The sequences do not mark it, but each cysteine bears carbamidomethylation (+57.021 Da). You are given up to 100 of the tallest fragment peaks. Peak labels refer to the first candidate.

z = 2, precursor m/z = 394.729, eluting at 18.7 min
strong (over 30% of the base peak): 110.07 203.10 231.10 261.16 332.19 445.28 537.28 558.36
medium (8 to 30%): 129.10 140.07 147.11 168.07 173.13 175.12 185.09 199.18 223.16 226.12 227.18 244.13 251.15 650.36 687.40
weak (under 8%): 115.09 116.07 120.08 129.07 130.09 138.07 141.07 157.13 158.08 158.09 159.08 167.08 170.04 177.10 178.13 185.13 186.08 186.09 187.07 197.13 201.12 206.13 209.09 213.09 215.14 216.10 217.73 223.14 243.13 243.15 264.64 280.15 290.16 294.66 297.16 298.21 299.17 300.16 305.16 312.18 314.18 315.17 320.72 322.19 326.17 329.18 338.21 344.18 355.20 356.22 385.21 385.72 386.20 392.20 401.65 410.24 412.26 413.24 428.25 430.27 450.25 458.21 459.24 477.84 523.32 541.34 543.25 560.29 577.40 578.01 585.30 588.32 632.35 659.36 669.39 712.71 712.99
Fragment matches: 147.11 (y1), 261.16 (y2), 332.19 (y3), 445.28 (y4), 223.14 (y4^2+), 558.36 (y5), 687.40 (y6), 231.10 (b2), 344.18 (b3), 129.10 (y1-18), 130.09 (y1-17), 243.15 (y2-18), 244.13 (y2-17), 314.18 (y3-18), 315.17 (y3-17), 428.25 (y4-17), 541.34 (y5-17), 669.39 (y6-18), 213.09 (b2-18), 326.17 (b3-18), 203.10 (a2), 385.72 (precursor-18^2+), 157.13 (internal-LA-28), 158.09 (internal-AN-28), 185.13 (internal-LA), 186.09 (internal-AN), 199.18 (internal-IL-28), 215.14 (internal-EI-28), 227.18 (internal-IL), 243.13 (internal-EI), 298.21 (internal-ILA), 299.17 (internal-LAN), 338.21 (internal-EIL-18), 356.22 (internal-EIL), 412.26 (internal-ILAN)
Peptide matches:
#1 TEILANK, almost certain
PTMs: none
Elemental formula: C34H61N9O12
Monoisotopic mass: 787.4440 Da
Matched intensity: 60%
Bond coverage: 6 of 6
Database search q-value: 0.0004

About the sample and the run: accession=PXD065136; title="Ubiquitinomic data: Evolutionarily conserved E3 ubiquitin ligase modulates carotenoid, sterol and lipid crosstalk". Sample species: Phaffia rhodozyma. Recorded for this sample: strain: CBS 6938; material: cells; time: 12 h culture; extract: K-ε-GG ubiquitin remnant peptide enrichment. The sample was digested using trypsin. Acquisition details: instrument Q Exactive HF-X, fragmentation HCD.